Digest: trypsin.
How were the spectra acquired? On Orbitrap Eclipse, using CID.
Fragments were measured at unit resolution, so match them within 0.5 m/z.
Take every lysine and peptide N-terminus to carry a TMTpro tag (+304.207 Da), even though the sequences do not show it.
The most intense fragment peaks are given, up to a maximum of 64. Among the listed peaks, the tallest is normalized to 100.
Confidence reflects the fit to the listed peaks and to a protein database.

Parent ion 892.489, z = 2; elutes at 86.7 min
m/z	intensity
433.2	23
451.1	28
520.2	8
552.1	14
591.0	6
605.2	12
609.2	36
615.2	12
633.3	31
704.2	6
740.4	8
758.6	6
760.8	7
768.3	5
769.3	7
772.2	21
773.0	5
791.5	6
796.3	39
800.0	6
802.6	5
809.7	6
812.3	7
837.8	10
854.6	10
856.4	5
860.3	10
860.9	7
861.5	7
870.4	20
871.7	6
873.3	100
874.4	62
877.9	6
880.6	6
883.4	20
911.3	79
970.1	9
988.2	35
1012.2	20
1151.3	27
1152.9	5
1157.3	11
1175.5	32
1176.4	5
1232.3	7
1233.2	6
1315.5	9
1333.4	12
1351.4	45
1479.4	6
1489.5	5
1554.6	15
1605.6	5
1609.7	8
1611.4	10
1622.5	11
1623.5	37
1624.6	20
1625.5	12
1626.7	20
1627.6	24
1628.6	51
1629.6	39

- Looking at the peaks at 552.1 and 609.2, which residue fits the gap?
  The observed gap, 57.1, agrees with the residue mass of glycine (G), 57.0.

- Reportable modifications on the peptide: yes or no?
  No, there is none to report.

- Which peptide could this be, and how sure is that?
  QSLYDTYGTK
Confidence: confident, 99%

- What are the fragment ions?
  {"433.2": "b1 or y1-H2O", "451.1": "y1", "520.2": "b2", "552.1": "y2", "605.2": "a3", "609.2": "y3", "615.2": "b3-H2O", "633.3": "b3", "768.3": "a4", "772.2": "y4", "796.3": "b4", "856.4": "y5-NH3", "873.3": "y5", "874.4": "y5 isotope", "883.4": "prec-H2O 2+", "911.3": "b5", "988.2": "y6", "1012.2": "b6", "1151.3": "y7", "1157.3": "b7-H2O", "1175.5": "b7", "1176.4": "b7 isotope", "1232.3": "b8", "1233.2": "b8 isotope", "1315.5": "b9-H2O", "1333.4": "b9", "1351.4": "y9"}

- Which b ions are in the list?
  b2, b3, b4, b5, b6, b7, b8 and b9.

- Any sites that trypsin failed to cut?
  Zero.

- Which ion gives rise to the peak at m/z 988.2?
  For m/z 988.2, the assignment is y6: the last 6 residues (DTYGTK), charge 1+.

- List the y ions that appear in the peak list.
  y1, y2, y3, y4, y5, y6, y7 and y9.